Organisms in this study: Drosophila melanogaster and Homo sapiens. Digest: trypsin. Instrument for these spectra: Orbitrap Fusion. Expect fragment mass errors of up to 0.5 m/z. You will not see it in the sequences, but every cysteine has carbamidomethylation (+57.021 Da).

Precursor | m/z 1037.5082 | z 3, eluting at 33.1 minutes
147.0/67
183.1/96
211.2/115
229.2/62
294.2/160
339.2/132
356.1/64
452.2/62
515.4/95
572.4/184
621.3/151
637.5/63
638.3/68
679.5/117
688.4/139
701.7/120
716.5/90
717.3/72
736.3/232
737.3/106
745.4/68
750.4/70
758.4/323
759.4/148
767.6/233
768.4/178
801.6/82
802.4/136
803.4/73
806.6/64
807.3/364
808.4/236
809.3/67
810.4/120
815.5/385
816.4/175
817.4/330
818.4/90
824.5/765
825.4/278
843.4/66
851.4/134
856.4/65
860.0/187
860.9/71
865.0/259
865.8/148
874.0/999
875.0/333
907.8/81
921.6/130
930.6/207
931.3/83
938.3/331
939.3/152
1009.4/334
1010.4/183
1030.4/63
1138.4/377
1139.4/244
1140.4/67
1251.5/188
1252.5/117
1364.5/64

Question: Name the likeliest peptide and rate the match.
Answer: IPLQYYHNNMTGTNVLLEAMADNNVFK (confidence 0.99)

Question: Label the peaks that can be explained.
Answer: 147.0 y1; 183.1 a2; 211.2 b2; 294.2 y2; 452.2 b4; 515.4 b8^2+; 572.4 b9^2+; 621.3 y5; 688.4 b11^2+; 717.3 b12^2+; 736.3 y6; 737.3 y6 13C; 750.4 a6; 758.4 b13-H2O^2+; 767.6 b13^2+; 807.3 y7; 808.4 y7 13C; 815.5 b14-H2O^2+; 824.5 b14^2+; 865.0 b15-H2O^2+; 874.0 b15^2+; 921.6 b16-H2O^2+; 930.6 b16^2+; 938.3 y8; 939.3 y8 13C; 1009.4 y9; 1010.4 y9 13C; 1138.4 y10; 1139.4 y10 13C; 1251.5 y11; 1252.5 y11 13C; 1364.5 y12

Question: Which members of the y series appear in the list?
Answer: y1, y2, y5, y6, y7, y8, y9, y10, y11 and y12.

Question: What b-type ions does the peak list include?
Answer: b2, b4, b8, b9, b11, b12, b13, b14, b15 and b16.